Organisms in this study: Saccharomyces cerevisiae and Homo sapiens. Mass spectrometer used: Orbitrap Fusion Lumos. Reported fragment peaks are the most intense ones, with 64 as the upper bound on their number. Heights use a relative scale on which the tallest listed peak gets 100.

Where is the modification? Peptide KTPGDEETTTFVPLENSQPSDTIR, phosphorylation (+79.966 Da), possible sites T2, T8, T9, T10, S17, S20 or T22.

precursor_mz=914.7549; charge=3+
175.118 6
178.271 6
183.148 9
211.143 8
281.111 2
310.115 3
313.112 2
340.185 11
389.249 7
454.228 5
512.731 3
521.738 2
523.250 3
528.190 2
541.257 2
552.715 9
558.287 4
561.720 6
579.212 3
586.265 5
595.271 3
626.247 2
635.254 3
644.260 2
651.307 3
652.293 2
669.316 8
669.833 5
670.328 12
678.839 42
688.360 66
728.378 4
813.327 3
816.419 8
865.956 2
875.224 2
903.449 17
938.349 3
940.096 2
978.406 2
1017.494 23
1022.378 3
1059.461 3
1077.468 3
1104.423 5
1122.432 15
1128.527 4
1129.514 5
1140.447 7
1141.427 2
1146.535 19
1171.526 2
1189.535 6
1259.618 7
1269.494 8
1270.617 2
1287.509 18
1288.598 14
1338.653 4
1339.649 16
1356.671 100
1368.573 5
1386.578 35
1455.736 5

The residue carrying it is T2: KT(ph)PGDEETTTFVPLENSQPSDTIR. A fit to b2+ at 310.115 and b5+ at 579.212 is obtained with T2 and not with T8. Looking at b2+ at 310.115, b5+ at 579.212 and b8+ at 938.349, the match is with T2, not with T9. Looking at b2+ at 310.115, b5+ at 579.212 and b8+ at 938.349, the match is with T2, not with T10.

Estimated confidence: very high, 98%
Assignments: 175.12 y1+; 183.15 internal PL-CO; 211.14 internal PL; 310.12 b2+; 340.19 internal PLE; 389.25 y3+; 454.23 internal PLEN; 521.74 b10-H3PO4++; 528.19 internal PGDEE; 541.26 internal PLENS; 561.72 b10-H2O++; 579.21 b5+; 595.27 b11-H3PO4++; 635.25 b11-H2O++; 644.26 b11++; 669.32 internal PLENSQ; 669.83 y12-H2O++; 678.84 y12++; 688.36 y6+; 728.38 y13++; 816.42 y7+; 903.45 y8+; 938.35 b8+; 1017.49 y9+; 1122.43 b10-H2O+; 1128.53 y10-H2O+; 1129.51 y10-NH3+; 1140.45 b10+; 1146.54 y10+; 1189.54 b11-H3PO4+; 1259.62 y11+; 1269.49 b11-H2O+; 1287.51 b11+; 1288.60 b12-H3PO4+; 1338.65 y12-H2O+; 1339.65 y12-NH3+; 1356.67 y12+; 1368.57 b12-H2O+; 1386.58 b12+; 1455.74 y13+